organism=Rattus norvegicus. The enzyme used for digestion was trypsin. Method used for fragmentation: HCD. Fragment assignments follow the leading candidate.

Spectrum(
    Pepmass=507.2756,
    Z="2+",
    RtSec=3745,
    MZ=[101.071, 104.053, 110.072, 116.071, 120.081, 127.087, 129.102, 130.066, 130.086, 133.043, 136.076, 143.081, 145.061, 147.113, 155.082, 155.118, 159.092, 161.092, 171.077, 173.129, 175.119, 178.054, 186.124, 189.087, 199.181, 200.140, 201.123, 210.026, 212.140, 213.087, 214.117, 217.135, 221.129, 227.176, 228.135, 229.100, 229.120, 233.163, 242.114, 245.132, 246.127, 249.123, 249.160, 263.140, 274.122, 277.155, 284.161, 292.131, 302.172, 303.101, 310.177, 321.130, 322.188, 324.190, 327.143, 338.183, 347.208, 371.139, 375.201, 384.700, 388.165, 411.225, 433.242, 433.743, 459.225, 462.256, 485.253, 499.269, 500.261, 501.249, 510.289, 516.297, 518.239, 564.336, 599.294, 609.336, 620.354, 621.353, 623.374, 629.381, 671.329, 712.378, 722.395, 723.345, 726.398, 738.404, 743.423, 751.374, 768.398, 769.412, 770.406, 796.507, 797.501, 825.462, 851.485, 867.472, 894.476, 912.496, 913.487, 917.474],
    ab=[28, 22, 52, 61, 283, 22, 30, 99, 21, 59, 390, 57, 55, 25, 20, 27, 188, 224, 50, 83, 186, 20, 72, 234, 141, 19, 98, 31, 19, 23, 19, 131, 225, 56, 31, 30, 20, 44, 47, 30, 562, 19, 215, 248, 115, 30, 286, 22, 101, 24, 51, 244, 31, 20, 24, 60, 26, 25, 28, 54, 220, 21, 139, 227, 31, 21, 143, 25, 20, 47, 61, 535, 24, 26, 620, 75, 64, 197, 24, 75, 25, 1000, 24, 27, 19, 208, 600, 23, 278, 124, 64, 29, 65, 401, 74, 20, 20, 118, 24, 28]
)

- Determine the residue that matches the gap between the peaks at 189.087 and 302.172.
  Gap 113.085: leucine or isoleucine (L/I), residue mass 113.084.

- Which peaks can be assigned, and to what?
  y_1 +R 175.119
y_2 +Y 338.183
y_3 +F 485.253
y_4 +N 599.294
y_5 +L 712.378
y_6 +I 825.462
y_7 +S 912.496
b_2 +TS 189.087
b_3 +I 302.172
y_7-H2O 894.476
b_2-H2O 171.077
b_3-H2O 284.161
a_2 161.092
int. LNF 375.201
imm F 120.081
imm Y 136.076

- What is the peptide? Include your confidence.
  #1 TSILNFYR: 0.99

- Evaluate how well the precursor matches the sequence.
  We calculate m/z 507.2744, so the error is +2.4 ppm.

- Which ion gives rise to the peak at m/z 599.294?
  The peak at m/z 599.294 is y_4: the last 4 residues (NFYR), charge 1+.

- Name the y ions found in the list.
  y1, y2, y3, y4, y5, y6 and y7.